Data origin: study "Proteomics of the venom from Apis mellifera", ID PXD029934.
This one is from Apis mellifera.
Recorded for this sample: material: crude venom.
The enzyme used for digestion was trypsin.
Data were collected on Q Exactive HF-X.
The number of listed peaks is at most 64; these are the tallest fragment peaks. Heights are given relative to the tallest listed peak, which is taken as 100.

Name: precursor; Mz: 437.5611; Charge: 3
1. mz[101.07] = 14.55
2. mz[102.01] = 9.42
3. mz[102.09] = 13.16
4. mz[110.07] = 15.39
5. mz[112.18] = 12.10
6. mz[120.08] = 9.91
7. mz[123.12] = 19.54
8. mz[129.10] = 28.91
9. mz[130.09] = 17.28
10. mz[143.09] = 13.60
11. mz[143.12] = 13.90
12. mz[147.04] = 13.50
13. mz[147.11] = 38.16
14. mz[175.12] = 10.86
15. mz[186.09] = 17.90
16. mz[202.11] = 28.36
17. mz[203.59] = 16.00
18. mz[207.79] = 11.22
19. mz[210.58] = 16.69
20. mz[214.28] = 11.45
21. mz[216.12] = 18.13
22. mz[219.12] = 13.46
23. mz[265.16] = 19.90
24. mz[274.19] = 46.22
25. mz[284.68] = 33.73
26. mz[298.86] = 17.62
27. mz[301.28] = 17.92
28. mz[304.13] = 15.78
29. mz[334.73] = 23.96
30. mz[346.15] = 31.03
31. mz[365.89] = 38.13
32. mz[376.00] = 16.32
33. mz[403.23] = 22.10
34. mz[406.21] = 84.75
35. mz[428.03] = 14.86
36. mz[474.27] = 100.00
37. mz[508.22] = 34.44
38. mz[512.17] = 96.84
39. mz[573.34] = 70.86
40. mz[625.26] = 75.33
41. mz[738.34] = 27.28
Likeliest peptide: DSH(+57.02)DLLVAEVR
Assignment confidence: very weak
Other possibilities: DSHD(+57.02)LLVAEVR - very weak; (+57.02)-DSHDLLVAEVR - very weak; D(+57.02)SHDLLVAEVR - very weak
The fragments leave the site open.
Observed mass: 1309.661 Da
Fragment assignments for the first candidate:
ion	m/z
y1	175.12
y2	274.19
y3	403.23
y4	474.27
y5	573.34
b4	512.17
b5	625.26
b6	738.34
b5-18^2	304.13
imm H	110.07